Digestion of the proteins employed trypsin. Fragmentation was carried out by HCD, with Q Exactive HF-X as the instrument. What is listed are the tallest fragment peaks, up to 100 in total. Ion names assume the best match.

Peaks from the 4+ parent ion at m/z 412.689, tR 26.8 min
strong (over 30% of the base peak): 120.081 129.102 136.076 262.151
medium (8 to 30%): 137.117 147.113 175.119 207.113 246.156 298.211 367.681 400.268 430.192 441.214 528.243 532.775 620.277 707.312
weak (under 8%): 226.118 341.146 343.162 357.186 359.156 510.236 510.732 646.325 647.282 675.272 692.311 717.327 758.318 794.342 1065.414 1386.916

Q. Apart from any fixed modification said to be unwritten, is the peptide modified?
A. No, there is none to report.

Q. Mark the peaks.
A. 175.119 [y_1 +R] | 262.151 [y_2 +S] | 367.681 [y_7^2+] | 441.214 [y_8^2+ +F] | 528.243 [y_10^2+ +SS] | 359.156 [b_3 +DKD] | 430.192 [b_4 +A] | 717.327 [y_7-17] | 226.118 [b_2-18] | 341.146 [b_3-18] | 120.081 [F immonium] | 136.076 [Y immonium]

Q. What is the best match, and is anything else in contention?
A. DKDAYSSFGSRGDSR
Match confidence: 99%

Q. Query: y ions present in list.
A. y1, y2, y7, y8 and y10.